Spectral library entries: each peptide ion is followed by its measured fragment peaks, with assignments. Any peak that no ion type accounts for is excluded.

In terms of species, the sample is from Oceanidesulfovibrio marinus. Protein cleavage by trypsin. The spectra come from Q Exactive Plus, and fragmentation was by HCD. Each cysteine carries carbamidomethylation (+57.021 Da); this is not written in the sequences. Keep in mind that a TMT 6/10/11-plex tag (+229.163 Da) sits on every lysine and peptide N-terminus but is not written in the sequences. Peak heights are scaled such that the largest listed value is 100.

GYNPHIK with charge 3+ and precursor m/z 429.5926
110.071	43	immonium H
136.075	21	immonium Y
230.170	33	intact tag
313.712	12	y3^2
362.238	12	y4^2
376.275	73	y1
399.707	14	b5^2
450.254	15	b2
489.359	76	y2
564.297	100	b3
626.417	12	y3
Reliability: 0.99

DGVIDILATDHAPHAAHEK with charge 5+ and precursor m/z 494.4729
102.055	14	immonium E
110.071	27	immonium H
230.170	38	intact tag
321.691	25	y3^2
342.202	9	internal IDI
345.196	54	b1
376.274	38	y1
392.729	11	y5^2
402.217	27	b2
409.556	16	y9^3
461.258	10	y6^2
473.292	34	a3
481.581	22	y11^3
501.285	100	b3
505.260	50	y12^3
505.316	23	y2
509.784	47	y7^2
542.954	39	y13^3
545.301	17	y8^2
613.828	13	y9^2
618.989	9	y15^3
642.375	15	y3
721.871	9	y11^2
729.396	67	b5
757.385	10	y12^2
842.477	13	b6
Reliability: 0.99

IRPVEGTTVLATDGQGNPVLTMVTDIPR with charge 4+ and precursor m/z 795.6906
101.071	8	immonium Q
169.134	65	internal PV-CO
175.119	21	y1
186.087	14	internal GQ
197.128	42	internal PV
217.082	11	internal TD
230.170	10	intact tag
255.145	9	y2-NH3
272.172	57	y2
301.114	8	internal DGQ
310.213	15	internal PVL
385.256	48	y3
500.282	17	y4
542.323	17	b8^2
582.851	7	b9-H2O^2
591.856	74	b9^2
601.330	40	y5
621.350	17	y11^2
648.398	100	b10^2
683.917	90	b11^2
700.399	47	y6
725.437	11	b12-H2O^2
734.441	35	b12^2
791.954	61	b13^2
820.464	23	b14^2
831.440	36	y7
884.495	28	b15^2
913.006	23	b16^2
913.507	29	b16^2 iso1
932.488	73	y8
961.518	16	b17-NH3^2
970.027	79	b17^2
1045.572	65	y9
1144.639	12	y10
1182.701	7	b9
1241.693	64	y11
1295.792	8	b10
Reliability: 0.99